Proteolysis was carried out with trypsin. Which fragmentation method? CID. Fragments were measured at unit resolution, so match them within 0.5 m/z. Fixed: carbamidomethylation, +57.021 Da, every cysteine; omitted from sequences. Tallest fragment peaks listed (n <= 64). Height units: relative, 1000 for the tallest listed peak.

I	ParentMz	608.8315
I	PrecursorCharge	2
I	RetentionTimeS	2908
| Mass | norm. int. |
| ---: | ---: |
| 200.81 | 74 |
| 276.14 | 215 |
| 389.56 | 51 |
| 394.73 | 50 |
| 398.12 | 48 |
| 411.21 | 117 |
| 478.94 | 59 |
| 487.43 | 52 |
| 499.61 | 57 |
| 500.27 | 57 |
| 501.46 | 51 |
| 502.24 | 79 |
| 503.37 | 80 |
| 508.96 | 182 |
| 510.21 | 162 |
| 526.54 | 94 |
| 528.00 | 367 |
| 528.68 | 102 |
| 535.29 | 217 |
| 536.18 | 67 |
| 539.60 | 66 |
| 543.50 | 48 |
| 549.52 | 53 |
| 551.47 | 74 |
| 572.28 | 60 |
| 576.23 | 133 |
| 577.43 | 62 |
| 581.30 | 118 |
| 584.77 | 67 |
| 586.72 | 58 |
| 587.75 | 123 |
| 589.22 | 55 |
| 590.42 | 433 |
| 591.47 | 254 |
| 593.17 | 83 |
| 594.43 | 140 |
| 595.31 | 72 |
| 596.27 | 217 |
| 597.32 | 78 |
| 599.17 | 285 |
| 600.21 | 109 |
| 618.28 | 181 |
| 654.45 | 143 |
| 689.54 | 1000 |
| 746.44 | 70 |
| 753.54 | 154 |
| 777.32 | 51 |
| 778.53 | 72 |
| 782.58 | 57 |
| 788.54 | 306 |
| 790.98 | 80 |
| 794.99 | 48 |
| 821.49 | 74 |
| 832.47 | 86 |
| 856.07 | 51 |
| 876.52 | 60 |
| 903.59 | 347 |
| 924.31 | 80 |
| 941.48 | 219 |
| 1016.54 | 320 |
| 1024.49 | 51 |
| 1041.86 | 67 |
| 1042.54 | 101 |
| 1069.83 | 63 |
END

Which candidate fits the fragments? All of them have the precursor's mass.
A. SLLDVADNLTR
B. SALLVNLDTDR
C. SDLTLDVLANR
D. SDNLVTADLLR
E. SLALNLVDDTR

A = SLLDVADNLTR.

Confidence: 0.99
Labelled peaks: y2 276.14 | y7^2 394.73 | b4-H2O 411.21 | y4 503.37 | y9^2 508.96 | b5-H2O 510.21 | b5 528.00 | b6-H2O 581.30 | b6 599.17 | b6 isotope 600.21 | y5 618.28 | y6 689.54 | y7 788.54 | y8 903.59 | b9 941.48 | y9 1016.54 | b10-H2O 1024.49 | b10 1042.54